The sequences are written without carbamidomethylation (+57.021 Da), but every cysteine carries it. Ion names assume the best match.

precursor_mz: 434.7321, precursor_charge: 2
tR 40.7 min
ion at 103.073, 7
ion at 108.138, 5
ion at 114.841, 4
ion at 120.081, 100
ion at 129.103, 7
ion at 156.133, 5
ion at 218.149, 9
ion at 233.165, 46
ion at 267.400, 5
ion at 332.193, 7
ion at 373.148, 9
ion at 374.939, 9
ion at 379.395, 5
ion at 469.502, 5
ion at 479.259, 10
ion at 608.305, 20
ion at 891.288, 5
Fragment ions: y2 at 218.15; y3 at 332.19; y4 at 479.26; y5 at 608.31; y1-H2O at 129.10; a2 at 233.17; imm(F) at 120.08
Match: FIEFNAK (very strong)
Modifications: none | Theoretical neutral mass: 867.4491 Da | Mass error: +0.7 ppm | Intensity explained: 77% | Bonds covered: 4 of 6 | Source protein: Nesprin-2 (SYNE2, Q8WXH0) | Protein positions: 4401-4407 | Organism: Homo sapiens | Precursor neutral mass: 867.450 Da | Order not shown by the fragments: F1-I2, A6-K7

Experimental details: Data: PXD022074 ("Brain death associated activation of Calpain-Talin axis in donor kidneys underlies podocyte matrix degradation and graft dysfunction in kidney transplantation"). The analysed material came from Homo sapiens. Sample details: run type: fraction series; material: kidney cortex biopsy, pooled; fraction: gel slice 02. The digestion used trypsin. Instrument | Q Exactive HF.